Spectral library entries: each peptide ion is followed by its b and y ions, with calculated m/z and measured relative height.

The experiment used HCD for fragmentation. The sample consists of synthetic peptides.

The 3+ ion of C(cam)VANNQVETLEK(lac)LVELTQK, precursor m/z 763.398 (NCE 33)
147.11,20 = y1; 275.17,21 = y2;
376.22,72 = y3; 489.30,50 = y4;
515.81,7 = y8^2; 618.35,77 = y5;
717.41,100 = y6; 830.50,77 = y7;
1030.61,43 = y8; 1159.66,48 = y9;
1272.74,13 = y10; 1373.79,10 = y11;
1502.83,11 = y12; 1601.90,2 = y13

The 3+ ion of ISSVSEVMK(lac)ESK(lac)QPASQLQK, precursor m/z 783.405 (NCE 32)
147.11,16 = y1; 201.12,10 = b2;
275.17,6 = y2; 288.16,11 = b3;
386.22,22 = y7^2; 387.22,6 = b4;
388.26,6 = y3; 516.31,4 = y4;
517.27,1 = b9^2; 550.31,2 = y9^2;
593.82,2 = y10^2; 603.30,4 = b6;
603.35,12 = y5; 658.35,2 = y11^2;
674.38,10 = y6; 702.37,7 = b7;
758.40,5 = y12^2; 771.44,100 = y7;
823.92,1 = y13^2; 833.41,1 = b8;
873.43,1 = b15^2; 899.49,14 = y8;
1033.52,4 = b9; 1099.61,6 = y9;
1186.64,4 = y10; 1249.60,3 = b11;
1315.69,5 = y11; 1449.71,1 = b12;
1515.80,1 = y12

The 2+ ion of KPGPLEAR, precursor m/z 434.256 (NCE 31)
175.12,19 = y1; 226.15,21 = b2;
246.16,34 = y2; 247.16,3 = b5^2;
283.18,2 = b3; 293.17,15 = y5^2;
321.68,3 = y6^2; 370.21,67 = y7^2;
375.20,5 = y3; 380.23,4 = b4;
488.28,5 = y4; 585.34,18 = y5;
622.36,10 = b6; 642.36,57 = y6;
739.41,100 = y7